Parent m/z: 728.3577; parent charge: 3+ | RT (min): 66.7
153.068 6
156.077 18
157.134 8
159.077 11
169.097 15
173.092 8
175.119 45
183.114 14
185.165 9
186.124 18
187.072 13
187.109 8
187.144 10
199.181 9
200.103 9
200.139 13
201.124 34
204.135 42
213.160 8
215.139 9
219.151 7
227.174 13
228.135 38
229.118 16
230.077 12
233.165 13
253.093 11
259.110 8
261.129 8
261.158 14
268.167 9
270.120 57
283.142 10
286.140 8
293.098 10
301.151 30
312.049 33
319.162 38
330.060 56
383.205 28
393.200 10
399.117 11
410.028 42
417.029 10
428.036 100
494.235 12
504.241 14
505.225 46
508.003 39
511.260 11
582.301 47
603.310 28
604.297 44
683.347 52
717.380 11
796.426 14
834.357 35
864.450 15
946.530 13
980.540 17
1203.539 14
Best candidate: VTDGQAFDLDASVFLVGEDGK [90%]
Monoisotopic mass: 2182.0430 Da | Error: +3.8 ppm | Bonds covered: 8 of 20 | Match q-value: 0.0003 | Order taken from the database: V1-T2, D3-D8, L9-V13, G17-E18, G20-K21
Marked peaks: 183.114 b2-H2O | 186.124 y2-H2O | 187.109 y2-NH3 | 201.124 b2 | 204.135 y2 | 286.140 VGE internal | 301.151 y3-H2O | 319.162 y3 | 505.225 y5 | 604.297 y6 | 717.380 y7 | 834.357 b8 | 864.450 y8

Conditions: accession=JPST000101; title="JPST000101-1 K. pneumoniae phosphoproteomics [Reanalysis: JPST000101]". The origin of the sample is Klebsiella pneumoniae. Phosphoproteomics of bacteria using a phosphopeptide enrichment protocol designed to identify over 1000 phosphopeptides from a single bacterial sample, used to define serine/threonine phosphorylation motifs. Experimental condition: extract: phosphopeptide enrichment. The protease here was trypsin. Instrument | TripleTOF 5600.